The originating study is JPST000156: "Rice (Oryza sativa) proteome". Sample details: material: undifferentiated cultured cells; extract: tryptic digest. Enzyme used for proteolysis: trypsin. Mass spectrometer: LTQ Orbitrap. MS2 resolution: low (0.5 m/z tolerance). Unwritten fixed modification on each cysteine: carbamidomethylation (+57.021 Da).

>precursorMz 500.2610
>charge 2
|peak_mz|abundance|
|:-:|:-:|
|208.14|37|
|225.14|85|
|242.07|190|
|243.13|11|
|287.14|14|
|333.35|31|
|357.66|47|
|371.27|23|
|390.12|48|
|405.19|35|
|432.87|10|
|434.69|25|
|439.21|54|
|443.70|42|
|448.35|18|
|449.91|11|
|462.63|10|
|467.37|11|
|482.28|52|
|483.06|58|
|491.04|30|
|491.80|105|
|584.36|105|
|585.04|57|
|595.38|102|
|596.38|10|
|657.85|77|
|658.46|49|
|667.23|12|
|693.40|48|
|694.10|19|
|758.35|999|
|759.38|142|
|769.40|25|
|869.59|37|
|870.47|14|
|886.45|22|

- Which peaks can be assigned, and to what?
  * 333.35 = y3 +VSK
* 595.38 = y5 +FD
* 758.35 = y6 +Y
* 886.45 = y7 +Q
* 443.70 = y7++
* 242.07 = b2 +LQ
* 405.19 = b3 +Y
* 225.14 = b2-NH3
* 596.38 = y5 13C
* 759.38 = y6 13C

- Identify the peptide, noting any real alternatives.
  LQYFDVSK (prob. 99%)

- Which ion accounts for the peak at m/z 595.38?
  That peak, m/z 595.38, is y5: the last 5 residues (FDVSK), charge 1+.

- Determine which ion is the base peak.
  The ion at m/z 758.35 is y6, corresponding to the last 6 residues (YFDVSK), charge 1+.